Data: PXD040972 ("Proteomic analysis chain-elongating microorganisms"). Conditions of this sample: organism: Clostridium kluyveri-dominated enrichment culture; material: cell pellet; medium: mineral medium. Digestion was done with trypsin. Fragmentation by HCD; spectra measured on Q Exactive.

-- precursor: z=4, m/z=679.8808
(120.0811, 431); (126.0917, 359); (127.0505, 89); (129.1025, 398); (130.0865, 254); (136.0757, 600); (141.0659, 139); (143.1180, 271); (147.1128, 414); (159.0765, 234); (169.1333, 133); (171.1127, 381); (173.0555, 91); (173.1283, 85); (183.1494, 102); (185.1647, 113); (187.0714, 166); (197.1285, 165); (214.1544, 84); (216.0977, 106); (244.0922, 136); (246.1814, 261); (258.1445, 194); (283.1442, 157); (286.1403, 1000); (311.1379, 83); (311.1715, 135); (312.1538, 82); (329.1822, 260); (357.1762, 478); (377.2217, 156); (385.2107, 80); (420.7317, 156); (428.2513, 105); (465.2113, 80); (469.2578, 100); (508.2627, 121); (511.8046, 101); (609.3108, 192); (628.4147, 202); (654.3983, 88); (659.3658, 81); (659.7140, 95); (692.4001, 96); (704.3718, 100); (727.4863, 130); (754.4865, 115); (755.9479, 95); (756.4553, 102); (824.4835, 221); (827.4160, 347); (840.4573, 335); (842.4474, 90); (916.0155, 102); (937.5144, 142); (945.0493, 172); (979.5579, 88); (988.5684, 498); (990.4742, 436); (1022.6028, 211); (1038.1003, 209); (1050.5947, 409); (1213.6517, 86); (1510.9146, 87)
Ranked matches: {"LGDADGLVSGAIHTTGDLLRPGLQIVK": "90%"}
Chemical formula: C119H202N34O38
Calculated mass: 2715.4919 Da
Precursor mass error: +0.8 ppm
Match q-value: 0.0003
Order not shown by the fragments: L1-G2, D5-L7, G10-I12, T14-R20, P21-I25
Assignments:
147.11,y1
246.18,y2
754.49,y7
1510.91,y14
755.95,y14^2
824.48,y15^2
945.05,y18^2
988.57,y19^2
1038.10,y20^2
692.40,y20^3
171.11,b2
286.14,b3
357.18,b4
129.10,y1-H2O
130.09,y1-NH3
979.56,y19-H2O^2
143.12,a2
258.14,a3
329.18,a4
216.10,SGA internal
244.09,GDA internal
385.21,DGLV internal
756.46,y14^2 13C